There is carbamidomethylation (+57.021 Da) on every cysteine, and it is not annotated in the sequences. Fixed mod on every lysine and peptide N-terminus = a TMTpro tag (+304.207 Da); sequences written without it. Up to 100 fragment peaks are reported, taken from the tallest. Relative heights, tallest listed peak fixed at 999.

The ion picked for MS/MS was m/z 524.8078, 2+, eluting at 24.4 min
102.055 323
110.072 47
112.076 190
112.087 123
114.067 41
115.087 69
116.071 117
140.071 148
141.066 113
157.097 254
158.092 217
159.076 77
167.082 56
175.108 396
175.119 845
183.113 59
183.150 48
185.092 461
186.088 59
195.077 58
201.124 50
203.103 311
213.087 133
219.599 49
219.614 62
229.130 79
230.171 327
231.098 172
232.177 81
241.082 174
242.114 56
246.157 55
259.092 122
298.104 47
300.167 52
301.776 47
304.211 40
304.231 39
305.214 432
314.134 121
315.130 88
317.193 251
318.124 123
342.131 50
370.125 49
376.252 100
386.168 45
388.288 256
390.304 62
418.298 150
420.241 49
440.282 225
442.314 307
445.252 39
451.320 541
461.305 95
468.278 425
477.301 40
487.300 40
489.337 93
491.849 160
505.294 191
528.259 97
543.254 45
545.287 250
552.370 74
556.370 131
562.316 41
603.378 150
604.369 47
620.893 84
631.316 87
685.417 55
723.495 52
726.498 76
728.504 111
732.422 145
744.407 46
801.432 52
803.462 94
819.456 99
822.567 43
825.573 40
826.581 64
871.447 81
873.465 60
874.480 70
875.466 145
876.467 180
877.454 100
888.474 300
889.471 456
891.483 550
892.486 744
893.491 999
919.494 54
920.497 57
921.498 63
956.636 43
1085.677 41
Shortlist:
1) IANEAAR (moderate)
2) IAQDAAR (very weak)
Observed mass: 1047.601 Da
Marked peaks (best match):
175.119	y1
305.214	tag ion
102.055	imm E
317.193	y3
158.092	y1-NH3
603.378	b3
418.298	b1
732.422	b4
112.087	imm R-NH3
803.462	b5
489.337	b2
631.316	y6
229.130	y2-NH3
390.304	a1
246.157	y2
300.167	y3-NH3
543.254	y5-NH3

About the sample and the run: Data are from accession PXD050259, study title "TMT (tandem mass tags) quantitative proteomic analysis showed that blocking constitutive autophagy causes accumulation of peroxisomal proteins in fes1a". The sample material stems from Arabidopsis thaliana. The sample: material: seedlings; medium: MS solid medium. Protein cleavage by trypsin. Data were collected with HCD fragmentation on Q Exactive HF.